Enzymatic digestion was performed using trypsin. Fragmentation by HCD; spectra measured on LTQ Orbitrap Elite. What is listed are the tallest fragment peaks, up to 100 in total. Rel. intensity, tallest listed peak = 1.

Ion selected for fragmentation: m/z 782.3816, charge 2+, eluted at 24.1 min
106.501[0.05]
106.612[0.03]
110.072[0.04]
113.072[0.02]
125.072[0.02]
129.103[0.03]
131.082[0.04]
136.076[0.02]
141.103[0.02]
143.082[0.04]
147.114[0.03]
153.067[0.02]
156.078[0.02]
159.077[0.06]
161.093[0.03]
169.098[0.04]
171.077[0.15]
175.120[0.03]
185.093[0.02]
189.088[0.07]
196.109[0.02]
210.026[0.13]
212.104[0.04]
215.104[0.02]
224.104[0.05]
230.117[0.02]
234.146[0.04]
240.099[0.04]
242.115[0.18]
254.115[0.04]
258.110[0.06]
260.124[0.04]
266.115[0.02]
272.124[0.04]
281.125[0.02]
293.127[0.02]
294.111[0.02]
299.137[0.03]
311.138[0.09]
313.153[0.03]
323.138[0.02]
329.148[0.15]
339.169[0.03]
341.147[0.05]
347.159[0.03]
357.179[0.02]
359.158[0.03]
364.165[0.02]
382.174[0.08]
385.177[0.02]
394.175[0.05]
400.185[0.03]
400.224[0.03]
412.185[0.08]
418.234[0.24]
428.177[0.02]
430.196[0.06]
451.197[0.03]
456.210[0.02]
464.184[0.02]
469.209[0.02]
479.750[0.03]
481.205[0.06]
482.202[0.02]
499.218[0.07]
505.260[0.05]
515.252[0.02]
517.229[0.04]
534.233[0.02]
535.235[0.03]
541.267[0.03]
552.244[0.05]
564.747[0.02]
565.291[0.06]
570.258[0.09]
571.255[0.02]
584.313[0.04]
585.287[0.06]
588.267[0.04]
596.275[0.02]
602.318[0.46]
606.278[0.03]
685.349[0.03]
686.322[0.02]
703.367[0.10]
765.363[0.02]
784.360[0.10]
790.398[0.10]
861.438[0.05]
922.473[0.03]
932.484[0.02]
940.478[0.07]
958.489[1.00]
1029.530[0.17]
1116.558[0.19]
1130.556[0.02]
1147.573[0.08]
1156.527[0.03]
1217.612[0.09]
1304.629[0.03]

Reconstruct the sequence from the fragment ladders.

Since the precursor at m/z 782.3816 has charge 2+, its neutral mass is 1562.749 Da.

y series, C-terminal residue first, counted from water plus a proton (19.018):
y1 147.114: +128.096 = K
y2 234.146: +87.032 = S
y4 418.234: +184.088 = maybe P + S; order not shown
y5 505.260: +87.026 = S
y6 602.318: +97.058 = P
y7 703.367: +101.049 = T
y8 790.398: +87.031 = S
y9 861.438: +71.040 = A
y10 958.489: +97.051 = P
y11 1029.530: +71.041 = A
y12 1116.558: +87.028 = S
y13 1217.612: +101.054 = T
y14 1304.629: +87.017 = S
Interval from the last y ion to the full peptide (MH+): 259.13 = maybe K + M; order not shown

b ladder, starting at 1.007 for a proton, read from the N-terminus:
b2 159.077: +158.070 = maybe A + S, or G + T; order not shown
b3 260.124: +101.047 = T
b4 347.159: +87.035 = S
b6 535.235: +188.076 = maybe G + M, or S + T; order not shown
b7 606.278: +71.043 = A

These steps get as far as (158.070 Da)TSTSAPASTPS(184.088 Da)SK, leaving the gaps open.

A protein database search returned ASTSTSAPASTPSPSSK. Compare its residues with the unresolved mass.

AS weighs 158.069, for the gap of 158.070.
PS weighs 184.085, for the gap of 184.088.
Total: 1562.742 Da calculated, 1562.749 Da from the precursor.

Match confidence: 0.99
Peak annotations: 129.103 is y1-H2O | 131.082 is a2 | 141.103 is internal AP-CO | 147.114 is y1 | 159.077 is b2 | 161.093 is internal ST-CO | 169.098 is internal AP | 171.077 is internal ST-H2O | 185.093 is internal PS | 189.088 is internal ST | 234.146 is y2 | 242.115 is b3-H2O | 254.115 is internal SPS-H2O | 260.124 is b3 | 272.124 is internal SPS | 329.148 is b4-H2O | 347.159 is b4 | 357.179 is internal TSAP | 359.158 is internal SPSS | 400.224 is y4-H2O | 418.234 is y4 | 430.196 is b5-H2O | 456.210 is internal PSPSS | 479.750 is y10 2+ | 505.260 is y5 | 517.229 is b6-H2O | 535.235 is b6 | 541.267 is internal PASTPS | 584.313 is y6-H2O | 585.287 is y6-NH3 | 588.267 is b7-H2O | 602.318 is y6 | 606.278 is b7 | 685.349 is y7-H2O | 703.367 is y7 | 790.398 is y8 | 861.438 is y9 | 940.478 is y10-H2O | 958.489 is y10 | 1029.530 is y11 | 1116.558 is y12 | 1217.612 is y13 | 1304.629 is y14